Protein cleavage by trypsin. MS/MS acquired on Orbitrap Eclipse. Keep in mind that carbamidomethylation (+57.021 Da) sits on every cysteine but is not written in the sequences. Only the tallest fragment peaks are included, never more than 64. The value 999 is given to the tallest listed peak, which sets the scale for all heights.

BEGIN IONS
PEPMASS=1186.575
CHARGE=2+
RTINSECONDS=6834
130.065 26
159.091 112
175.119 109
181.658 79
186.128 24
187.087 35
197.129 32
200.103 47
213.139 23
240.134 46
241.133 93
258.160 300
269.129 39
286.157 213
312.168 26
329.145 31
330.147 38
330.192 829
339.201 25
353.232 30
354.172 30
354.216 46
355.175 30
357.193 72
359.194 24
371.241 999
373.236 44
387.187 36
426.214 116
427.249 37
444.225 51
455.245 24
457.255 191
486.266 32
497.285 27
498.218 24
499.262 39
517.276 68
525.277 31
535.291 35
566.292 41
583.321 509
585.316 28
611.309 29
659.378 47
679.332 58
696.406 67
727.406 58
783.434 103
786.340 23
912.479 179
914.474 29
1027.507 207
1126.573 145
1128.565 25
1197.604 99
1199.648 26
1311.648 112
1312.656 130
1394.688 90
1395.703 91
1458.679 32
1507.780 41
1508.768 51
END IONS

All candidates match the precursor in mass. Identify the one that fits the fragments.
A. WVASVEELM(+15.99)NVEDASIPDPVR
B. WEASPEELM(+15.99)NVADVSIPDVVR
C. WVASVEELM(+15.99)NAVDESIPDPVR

Option C. A count of matched b and y ions gives 13 for A, 1 for B and 16 for C.

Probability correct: 0.99
Peak labels:
371.24 y3
583.32 y5
258.16 a2
286.16 b2
1027.51 y9
912.48 y8
1126.57 y10
1312.66 y12 M+1
426.21 b4-H2O
159.09 imm(W)
1311.65 y12
175.12 y1
783.43 y7
1197.60 y11
1395.70 y13-CH4SO M+1
1394.69 y13-CH4SO
357.19 b3
696.41 y6
444.23 b4
354.22 y3-NH3
1507.78 y14-CH4SO
566.29 y5-NH3
387.19 int ASVE
486.27 y4
197.13 int PV
1458.68 y13
525.28 b5-H2O
353.23 y3-H2O
914.47 b8